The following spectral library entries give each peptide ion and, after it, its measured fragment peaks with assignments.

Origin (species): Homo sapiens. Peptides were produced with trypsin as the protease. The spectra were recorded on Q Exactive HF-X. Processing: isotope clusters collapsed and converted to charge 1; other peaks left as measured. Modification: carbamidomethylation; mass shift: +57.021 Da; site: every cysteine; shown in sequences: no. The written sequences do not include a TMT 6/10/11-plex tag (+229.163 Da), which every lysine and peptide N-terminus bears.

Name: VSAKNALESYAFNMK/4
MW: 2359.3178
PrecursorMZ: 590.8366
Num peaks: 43
102.055 2 imm(E)
110.071 1
120.081 19 imm(F)
136.076 15 imm(Y)
173.150 1
175.119 2
191.118 1
223.108 1
230.171 15 whole tag
262.119 1 int. FN
329.239 2 b(1)
376.277 25 y(1)
450.800 1
477.324 1
478.328 4
507.317 7 y(2)
547.386 1
568.421 1
573.402 2
604.333 3 y(3)-NH3
621.360 6 y(3)
768.429 2 y(4)
844.567 3 b(4)
958.610 8 b(5)
1001.652 4 a(6)
1029.647 20 b(6)
1114.738 3 a(7)
1142.732 10 b(7)
1174.718 1
1180.813 100
1243.780 2 a(8)
1271.775 15 b(8)
1314.815 1
1330.812 3 a(9)
1340.797 10 b(9)-H2O
1358.807 14 b(9)
1493.875 4 a(10)
1503.860 2 b(10)-H2O
1521.871 3 b(10)
1592.908 3 b(11)
2205.303 4
2208.312 4
2362.427 9
Estimated confidence: secure